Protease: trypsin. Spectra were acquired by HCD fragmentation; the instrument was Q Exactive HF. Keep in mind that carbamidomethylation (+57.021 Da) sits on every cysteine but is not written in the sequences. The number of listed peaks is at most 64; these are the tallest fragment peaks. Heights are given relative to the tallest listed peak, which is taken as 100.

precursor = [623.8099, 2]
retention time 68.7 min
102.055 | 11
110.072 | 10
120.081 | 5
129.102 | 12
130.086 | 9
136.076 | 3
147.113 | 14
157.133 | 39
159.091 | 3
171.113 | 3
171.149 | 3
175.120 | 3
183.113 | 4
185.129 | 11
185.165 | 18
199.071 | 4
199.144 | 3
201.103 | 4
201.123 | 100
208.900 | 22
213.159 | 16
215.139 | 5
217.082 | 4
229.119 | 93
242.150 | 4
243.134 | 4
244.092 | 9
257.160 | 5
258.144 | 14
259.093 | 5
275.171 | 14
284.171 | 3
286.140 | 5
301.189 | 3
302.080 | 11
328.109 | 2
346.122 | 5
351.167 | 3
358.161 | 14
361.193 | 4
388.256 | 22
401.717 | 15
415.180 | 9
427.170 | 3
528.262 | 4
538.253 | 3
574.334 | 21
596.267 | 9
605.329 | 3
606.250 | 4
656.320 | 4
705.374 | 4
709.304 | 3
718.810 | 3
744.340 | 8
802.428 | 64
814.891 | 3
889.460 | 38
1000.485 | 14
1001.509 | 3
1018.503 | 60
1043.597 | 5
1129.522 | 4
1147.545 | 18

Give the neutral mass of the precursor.
Subtract 1.00728 from the m/z and multiply the result by 2: 1245.605 Da.

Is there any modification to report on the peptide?
None to report.

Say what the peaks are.
ion	m/z
a2	201.123
b2	229.119
y6	802.428
y8	1018.503
y7	889.460
y3	388.256
y4	574.334
y9	1147.545
y6^2+	401.717
y1	147.113
y2	275.171
b3	358.161
y8-18	1000.485
y2-17	258.144
y1-18	129.102
Imm-E	102.055
int. PMW	415.180
y1-17	130.086
int. EE	259.093
y2-18	257.160
int. EES	346.122
int. PMWLQ	656.320
y5	705.374
int. LQ	242.150
int. ES-18	199.071
int. ES	217.082
int. PMWL	528.262
Imm-W	159.091

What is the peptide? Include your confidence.
VEESPMWLQK
Confidence in the match: 0.99

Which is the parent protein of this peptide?
Phenylalanine--tRNA ligase beta subunit (pheT, A0A3Q8C9C8, Liquorilactobacillus hordei), residues 234 to 243.

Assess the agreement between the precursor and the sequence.
theoretical_mz=623.8105; error=-0.9 ppm.

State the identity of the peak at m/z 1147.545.
The peak at m/z 1147.545 belongs to y9, i.e. the last 9 residues (EESPMWLQK), charge 1+.